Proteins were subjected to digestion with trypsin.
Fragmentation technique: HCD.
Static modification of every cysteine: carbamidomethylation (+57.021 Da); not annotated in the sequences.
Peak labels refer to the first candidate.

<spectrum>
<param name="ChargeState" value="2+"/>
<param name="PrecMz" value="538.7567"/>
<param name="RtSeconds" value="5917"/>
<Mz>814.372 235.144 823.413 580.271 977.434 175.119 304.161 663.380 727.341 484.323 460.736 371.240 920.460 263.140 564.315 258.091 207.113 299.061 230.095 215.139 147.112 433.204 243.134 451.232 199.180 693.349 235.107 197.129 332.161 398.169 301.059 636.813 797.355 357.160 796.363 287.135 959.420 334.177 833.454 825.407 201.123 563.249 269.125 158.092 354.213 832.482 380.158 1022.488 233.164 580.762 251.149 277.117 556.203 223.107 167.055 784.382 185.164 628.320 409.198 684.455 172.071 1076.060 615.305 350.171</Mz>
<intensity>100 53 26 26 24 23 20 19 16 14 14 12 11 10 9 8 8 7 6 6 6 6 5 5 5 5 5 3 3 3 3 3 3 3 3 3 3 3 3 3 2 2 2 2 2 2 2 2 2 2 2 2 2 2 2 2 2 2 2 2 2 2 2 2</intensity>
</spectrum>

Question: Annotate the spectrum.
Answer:
175.119,y1 +R
304.161,y2 +E
433.204,y3 +E
580.271,y4 +F
727.341,y5 +F
814.372,y6 +S
977.434,y7 +Y
263.140,b2 +VY
350.171,b3 +S
158.092,y1-NH3
287.135,y2-NH3
563.249,y4-NH3
796.363,y6-H2O
959.420,y7-H2O
332.161,b3-H2O
235.144,a2
207.113,int. SF-CO
235.107,int. SF
277.117,int. FE
380.158,int. YSF-H2O
398.169,int. YSF

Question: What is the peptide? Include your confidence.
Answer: VYSFFEER
Est. probability: 99%

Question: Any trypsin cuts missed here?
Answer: None present.

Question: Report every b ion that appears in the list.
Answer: b2 and b3.

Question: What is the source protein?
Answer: 2-succinyl-5-enolpyruvyl-6-hydroxy-3-cyclohexene-1-carboxylate synthase (menD, Q6MHQ6, Bdellovibrio bacteriovorus), residues 45 to 52.